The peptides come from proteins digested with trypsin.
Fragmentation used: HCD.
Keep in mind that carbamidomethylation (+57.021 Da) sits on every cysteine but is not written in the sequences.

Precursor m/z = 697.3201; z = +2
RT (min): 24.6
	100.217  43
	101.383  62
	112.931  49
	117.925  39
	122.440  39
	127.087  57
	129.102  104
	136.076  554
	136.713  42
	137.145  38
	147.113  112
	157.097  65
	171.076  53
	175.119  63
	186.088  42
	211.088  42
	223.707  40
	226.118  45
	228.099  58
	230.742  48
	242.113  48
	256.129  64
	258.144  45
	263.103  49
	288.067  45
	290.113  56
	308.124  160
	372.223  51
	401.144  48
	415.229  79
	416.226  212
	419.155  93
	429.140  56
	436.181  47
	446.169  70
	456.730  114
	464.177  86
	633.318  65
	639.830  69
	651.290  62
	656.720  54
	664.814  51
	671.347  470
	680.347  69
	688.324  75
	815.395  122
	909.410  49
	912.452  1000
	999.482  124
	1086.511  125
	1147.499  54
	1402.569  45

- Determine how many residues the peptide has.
  15 residues long.

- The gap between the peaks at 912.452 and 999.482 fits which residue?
  The residue matching the gap of 87.030 is serine (S), residue mass 87.032.

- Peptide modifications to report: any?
  Negative.

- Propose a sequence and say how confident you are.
  1. SGYSSPGSPGTPGSR	99%

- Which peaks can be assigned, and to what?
  * 136.08 = Imm-Y
* 175.12 = y1+
* 242.11 = internal SPG
* 256.13 = internal PGT
* 290.11 = b3-H2O+
* 308.12 = b3+
* 416.23 = y4+
* 456.73 = y10++
* 464.18 = b5-H2O+
* 671.35 = y7+
* 688.32 = prec-H2O++
* 815.40 = y9+
* 912.45 = y10+
* 999.48 = y11+
* 1086.51 = y12+

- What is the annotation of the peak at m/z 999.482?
  The ion observed at m/z 999.482 is y11+. It represents the last 11 residues (SPGSPGTPGSR), charge 1+.

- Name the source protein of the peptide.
  Microtubule-associated protein tau (MAPT, P10636), residues 512 to 526.

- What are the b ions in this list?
  b3.